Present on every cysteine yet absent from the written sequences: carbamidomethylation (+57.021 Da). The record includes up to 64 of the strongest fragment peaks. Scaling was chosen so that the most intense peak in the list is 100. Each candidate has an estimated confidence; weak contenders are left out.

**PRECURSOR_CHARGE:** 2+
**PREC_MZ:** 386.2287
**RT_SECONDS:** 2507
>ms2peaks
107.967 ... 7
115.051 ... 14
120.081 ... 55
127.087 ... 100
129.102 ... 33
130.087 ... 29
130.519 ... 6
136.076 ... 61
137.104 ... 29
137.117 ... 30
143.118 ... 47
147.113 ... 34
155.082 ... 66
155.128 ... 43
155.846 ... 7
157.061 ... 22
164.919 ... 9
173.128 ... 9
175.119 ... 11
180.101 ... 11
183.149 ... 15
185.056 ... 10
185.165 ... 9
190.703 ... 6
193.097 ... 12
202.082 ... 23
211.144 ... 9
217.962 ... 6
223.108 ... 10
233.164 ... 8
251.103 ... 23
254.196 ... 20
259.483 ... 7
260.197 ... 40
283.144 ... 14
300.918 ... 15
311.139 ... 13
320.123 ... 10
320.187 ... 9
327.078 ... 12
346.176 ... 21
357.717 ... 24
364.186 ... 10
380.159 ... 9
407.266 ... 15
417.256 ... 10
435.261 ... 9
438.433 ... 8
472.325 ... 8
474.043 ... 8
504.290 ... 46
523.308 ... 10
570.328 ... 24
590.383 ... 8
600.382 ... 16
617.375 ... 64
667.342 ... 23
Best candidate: GPLSYVK[+8.0142] (prob. 99%)
Calculated monoisotopic mass: 770.4418 Da | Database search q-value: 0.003 | Taxon: Homo sapiens | Observed mass: 770.443 Da | Order not shown by the fragments: none
Peak assignments: a2 (127.087), imm. Y (136.076), y1-H2O (137.117), b2 (155.082), y1 (155.128), y2 (254.196), internal LSY-H2O (346.176), y6 2+ (357.717), internal LSY (364.186), y3 (417.256), y4 (504.290), y5 (617.375)

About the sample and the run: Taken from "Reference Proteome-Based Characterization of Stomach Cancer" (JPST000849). The origin of the sample is Homo sapiens. The sample: strain: MKN-45; material: cells; health: stomach cancer; fraction: fraction 7. Peptides were generated by digestion with trypsin. Run on Q Exactive, fragmented with HCD.